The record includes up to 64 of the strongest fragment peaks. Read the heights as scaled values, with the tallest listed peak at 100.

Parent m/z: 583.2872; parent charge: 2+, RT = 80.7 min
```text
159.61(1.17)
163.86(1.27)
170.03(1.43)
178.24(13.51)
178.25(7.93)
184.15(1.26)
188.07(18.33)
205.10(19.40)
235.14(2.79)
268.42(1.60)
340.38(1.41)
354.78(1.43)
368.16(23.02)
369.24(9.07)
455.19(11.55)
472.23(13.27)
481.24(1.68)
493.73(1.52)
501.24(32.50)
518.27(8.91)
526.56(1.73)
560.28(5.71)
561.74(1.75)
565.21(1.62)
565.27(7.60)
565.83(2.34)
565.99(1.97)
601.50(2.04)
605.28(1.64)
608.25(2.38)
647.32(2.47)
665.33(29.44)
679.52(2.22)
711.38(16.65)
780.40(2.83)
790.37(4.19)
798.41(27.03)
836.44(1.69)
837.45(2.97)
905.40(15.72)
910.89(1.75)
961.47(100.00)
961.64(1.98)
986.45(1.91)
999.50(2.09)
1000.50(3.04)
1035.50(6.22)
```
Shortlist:
1) HSYLPLSYW, confident
Elemental formula: C58H76N12O14
Calculated monoisotopic mass: 1164.5604 Da
Cleavages seen: 4 of 8
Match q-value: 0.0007
Precursor neutral mass: 1164.560 Da
Peak assignments: b8 961.47 | b4 501.24 | y5 665.33 | b7 798.41 | y2 368.16 | y1 205.10 | b6 711.38 | b8-H2O++ 472.23 | y3 455.19 | b7-H2O 780.40 | y5-H2O 647.32 | b8++ 481.24

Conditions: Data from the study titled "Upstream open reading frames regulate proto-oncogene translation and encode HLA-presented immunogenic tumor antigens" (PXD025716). The material is from Homo sapiens. Experimental condition: material: CD34-enriched hematopoietic progenitor cells from mobilized blood; clinical group: benign (no hematological malignancy); extract: HLA class I peptides (W6/32 immunoaffinity); method: nano-LC-MS/MS, Orbitrap Fusion Lumos, CID, positive. No protease digestion was performed before the peptides were measured. Fragmentation type: CID.